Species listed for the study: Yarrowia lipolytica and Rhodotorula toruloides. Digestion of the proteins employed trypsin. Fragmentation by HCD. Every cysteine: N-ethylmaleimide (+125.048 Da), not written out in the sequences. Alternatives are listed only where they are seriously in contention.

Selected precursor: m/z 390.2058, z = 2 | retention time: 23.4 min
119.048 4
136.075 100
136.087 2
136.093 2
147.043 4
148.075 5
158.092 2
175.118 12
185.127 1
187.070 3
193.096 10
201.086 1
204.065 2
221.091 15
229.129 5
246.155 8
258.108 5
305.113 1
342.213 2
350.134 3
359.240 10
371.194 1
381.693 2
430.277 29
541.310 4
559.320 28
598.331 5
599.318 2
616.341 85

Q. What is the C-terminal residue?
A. The residue is arginine (R).

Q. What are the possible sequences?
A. YGEALAR, probability 99%

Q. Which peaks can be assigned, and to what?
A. 136.08 [imm. Y] | 616.34 [y6] | 430.28 [y4] | 559.32 [y5] | 221.09 [b2] | 175.12 [y1] | 359.24 [y3] | 193.10 [a2] | 246.16 [y2] | 258.11 [internal-GEA] | 598.33 [y6-H2O] | 229.13 [y2-NH3] | 541.31 [y5-H2O] | 350.13 [b3] | 187.07 [internal-GE] | 342.21 [y3-NH3] | 158.09 [y1-NH3] | 381.69 [prec-NH3²⁺] | 599.32 [y6-NH3] | 201.09 [internal-EA] | 185.13 [internal-AL] | 371.19 [internal-GEAL]

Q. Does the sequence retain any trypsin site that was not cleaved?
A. The peptide contains none.

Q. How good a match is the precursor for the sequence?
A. The error is -0.4 ppm relative to the theoretical m/z of 390.2060.